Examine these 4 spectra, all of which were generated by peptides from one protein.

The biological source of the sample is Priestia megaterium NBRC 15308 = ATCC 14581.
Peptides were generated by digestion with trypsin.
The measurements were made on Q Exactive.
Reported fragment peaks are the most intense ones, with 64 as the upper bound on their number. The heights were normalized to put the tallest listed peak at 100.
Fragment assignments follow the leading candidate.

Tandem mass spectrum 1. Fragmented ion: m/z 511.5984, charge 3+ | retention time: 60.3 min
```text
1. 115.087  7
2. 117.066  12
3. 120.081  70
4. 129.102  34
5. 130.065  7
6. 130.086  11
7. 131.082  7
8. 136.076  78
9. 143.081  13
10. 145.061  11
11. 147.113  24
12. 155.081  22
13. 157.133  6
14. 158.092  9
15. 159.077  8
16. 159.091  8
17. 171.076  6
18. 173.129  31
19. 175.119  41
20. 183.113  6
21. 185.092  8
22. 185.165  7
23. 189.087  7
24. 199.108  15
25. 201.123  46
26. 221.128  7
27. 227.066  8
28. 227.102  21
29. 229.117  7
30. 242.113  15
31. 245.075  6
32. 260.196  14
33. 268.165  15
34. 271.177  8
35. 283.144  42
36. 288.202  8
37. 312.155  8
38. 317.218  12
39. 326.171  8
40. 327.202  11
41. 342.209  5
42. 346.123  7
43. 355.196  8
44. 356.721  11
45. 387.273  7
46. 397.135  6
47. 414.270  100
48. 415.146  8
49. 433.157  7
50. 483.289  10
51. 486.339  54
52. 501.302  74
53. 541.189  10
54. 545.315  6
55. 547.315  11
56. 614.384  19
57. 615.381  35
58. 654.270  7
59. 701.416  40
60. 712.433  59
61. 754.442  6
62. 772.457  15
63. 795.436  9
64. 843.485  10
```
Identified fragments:
- 147.113: y1
- 260.196: y2
- 317.218: y3
- 414.270: y4
- 501.302: y5
- 614.384: y6
- 701.416: y7
- 772.457: y8
- 843.485: y9
- 145.061: b2
- 129.102: y1-H2O
- 130.086: y1-NH3
- 483.289: y5-H2O
- 342.209: y7-H2O 2+
- 754.442: y8-H2O
- 117.066: a2
- 242.113: int(SPG)
- 268.165: int(PGL)
- 346.123: int(TED)
- 355.196: int(ISPG)
- 433.157: int(STED)
Matches:
  GSSTEDIAASISPGLK (confidence 99%)
Another precursor seems to contribute: FYPEVVIR (2+), giving y1 175.119, y2 288.202, y3 387.273, y4 486.339, y5 615.381, y6 712.433

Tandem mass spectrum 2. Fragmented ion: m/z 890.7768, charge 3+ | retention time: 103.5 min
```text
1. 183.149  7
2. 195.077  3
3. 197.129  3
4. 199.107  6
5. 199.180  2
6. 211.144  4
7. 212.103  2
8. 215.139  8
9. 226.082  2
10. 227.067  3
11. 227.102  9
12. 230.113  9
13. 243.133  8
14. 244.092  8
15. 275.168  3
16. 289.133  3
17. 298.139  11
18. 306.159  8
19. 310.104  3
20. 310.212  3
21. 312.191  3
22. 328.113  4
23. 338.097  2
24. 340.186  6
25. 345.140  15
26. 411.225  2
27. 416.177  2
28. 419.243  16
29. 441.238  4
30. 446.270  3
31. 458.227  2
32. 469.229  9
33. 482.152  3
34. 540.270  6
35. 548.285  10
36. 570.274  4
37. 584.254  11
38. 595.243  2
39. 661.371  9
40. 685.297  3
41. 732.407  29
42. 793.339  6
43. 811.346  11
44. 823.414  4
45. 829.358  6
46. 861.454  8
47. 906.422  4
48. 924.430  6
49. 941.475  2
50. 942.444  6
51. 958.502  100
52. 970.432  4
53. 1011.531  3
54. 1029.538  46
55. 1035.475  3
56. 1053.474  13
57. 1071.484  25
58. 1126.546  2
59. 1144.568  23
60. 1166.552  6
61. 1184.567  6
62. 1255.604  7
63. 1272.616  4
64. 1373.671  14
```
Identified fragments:
- 306.159: y2
- 419.243: y3
- 548.285: y4
- 661.371: y5
- 732.407: y6
- 861.454: y7
- 958.502: y8
- 1029.538: y9
- 1144.568: y10
- 1272.616: y11
- 1373.671: y12
- 199.107: b2
- 312.191: b3
- 441.238: b4
- 570.274: b5
- 685.297: b6
- 829.358: b8
- 942.444: b9
- 1071.484: b10
- 1184.567: b11
- 289.133: y2-NH3
- 941.475: y8-NH3
- 1011.531: y9-H2O
- 1126.546: y10-H2O
- 1255.604: y11-NH3
- 811.346: b8-H2O
- 924.430: b9-H2O
- 1053.474: b10-H2O
- 1166.552: b11-H2O
- 183.149: int(PI-CO)
- 197.129: int(IT-H2O)
- 211.144: int(PI)
- 212.103: int(TQ-H2O)
- 215.139: int(IT)
- 227.102: int(PE)
- 230.113: int(TQ)
- 243.133: int(IE)
- 244.092: int(QD)
- 298.139: int(APE)
- 340.186: int(PIE)
- 345.140: int(TQD)
- 411.225: int(PEAL)
- 416.177: int(TQDA)
- 458.227: int(ITQD)
- 469.229: int(PIEE)
- 540.270: int(PEALE)
- 584.254: int(PIEED)
Matches:
  TPIEEDGSLEIITQDAPEALEIMR (confidence 99%)

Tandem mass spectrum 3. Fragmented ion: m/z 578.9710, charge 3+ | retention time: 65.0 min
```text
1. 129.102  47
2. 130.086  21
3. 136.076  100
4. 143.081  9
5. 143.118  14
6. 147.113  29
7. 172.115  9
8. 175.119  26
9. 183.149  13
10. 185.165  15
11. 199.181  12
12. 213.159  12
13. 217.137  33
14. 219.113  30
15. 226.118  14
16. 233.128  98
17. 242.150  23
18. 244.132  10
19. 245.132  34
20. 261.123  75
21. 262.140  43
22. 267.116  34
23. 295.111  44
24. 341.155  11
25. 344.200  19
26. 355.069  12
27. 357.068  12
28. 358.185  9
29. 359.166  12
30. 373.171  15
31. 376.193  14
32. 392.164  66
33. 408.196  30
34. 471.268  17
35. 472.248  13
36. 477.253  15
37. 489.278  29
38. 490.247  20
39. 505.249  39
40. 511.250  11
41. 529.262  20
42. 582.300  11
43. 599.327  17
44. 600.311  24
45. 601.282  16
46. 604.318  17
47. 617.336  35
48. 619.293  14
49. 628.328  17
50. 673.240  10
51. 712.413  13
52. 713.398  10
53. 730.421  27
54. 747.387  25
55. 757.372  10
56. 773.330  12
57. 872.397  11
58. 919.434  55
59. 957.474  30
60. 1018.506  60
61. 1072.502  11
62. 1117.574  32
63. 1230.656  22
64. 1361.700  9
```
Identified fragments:
- 147.113: y1
- 262.140: y2
- 490.247: y4
- 619.293: y5
- 747.387: y6
- 919.434: y8
- 1018.506: y9
- 1117.574: y10
- 1230.656: y11
- 1361.700: y12
- 505.249: b4
- 129.102: y1-H2O
- 130.086: y1-NH3
- 244.132: y2-H2O
- 373.171: y3-H2O
- 601.282: y5-H2O
- 183.149: a2
- 477.253: a4
- 344.200: int(MLV)
- 392.164: int(PYM)
- 408.196: int(YML)
- 604.318: int(PYMLV)
- 136.076: Imm-Y
Matches:
  IPYMLVVGDKEVEDK (confidence 99%)

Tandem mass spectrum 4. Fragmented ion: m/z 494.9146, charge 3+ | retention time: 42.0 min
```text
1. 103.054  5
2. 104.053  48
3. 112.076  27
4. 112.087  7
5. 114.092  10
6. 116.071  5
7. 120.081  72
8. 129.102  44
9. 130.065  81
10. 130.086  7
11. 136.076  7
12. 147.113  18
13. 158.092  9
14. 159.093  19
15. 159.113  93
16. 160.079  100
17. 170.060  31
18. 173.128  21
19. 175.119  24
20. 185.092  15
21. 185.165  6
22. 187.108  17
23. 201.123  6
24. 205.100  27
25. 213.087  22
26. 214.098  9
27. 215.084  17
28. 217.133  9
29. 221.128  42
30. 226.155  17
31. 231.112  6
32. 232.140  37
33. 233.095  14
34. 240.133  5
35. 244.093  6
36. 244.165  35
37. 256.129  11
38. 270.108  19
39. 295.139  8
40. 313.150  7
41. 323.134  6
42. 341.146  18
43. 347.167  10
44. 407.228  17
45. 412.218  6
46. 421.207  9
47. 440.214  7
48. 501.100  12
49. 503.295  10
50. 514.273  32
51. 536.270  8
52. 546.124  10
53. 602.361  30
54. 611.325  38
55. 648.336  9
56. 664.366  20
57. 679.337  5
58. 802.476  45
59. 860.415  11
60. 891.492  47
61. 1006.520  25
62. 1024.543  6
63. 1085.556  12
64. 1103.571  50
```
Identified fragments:
- 147.113: y1
- 244.165: y2
- 407.228: y3
- 536.270: y4
- 664.366: y5
- 891.492: y8
- 1006.520: y9
- 1103.571: y10
- 233.095: b2
- 129.102: y1-H2O
- 130.086: y1-NH3
- 226.155: y2-H2O
- 1085.556: y10-H2O
- 215.084: b2-H2O
- 205.100: a2
- 244.093: int(DGA)
- 270.108: int(PDG)
- 341.146: int(PDGA)
- 421.207: int(KEY)
- 440.214: int(PDGAV)
- 104.053: Imm-M
- 120.081: Imm-F
- 136.076: Imm-Y
Matches:
  MTFPDGAVKEYPK (confidence 99%)

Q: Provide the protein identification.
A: Threonine--tRNA ligase (thrS, A0A0B6AR13).

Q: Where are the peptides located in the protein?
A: MTFPDGAVKEYPK (7-19), GSSTEDIAASISPGLK (20-35), TPIEEDGSLEIITQDAPEALEIMR (52-75), IPYMLVVGDKEVEDK (601-615).

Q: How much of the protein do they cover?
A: 68 of its 645 residues (11%).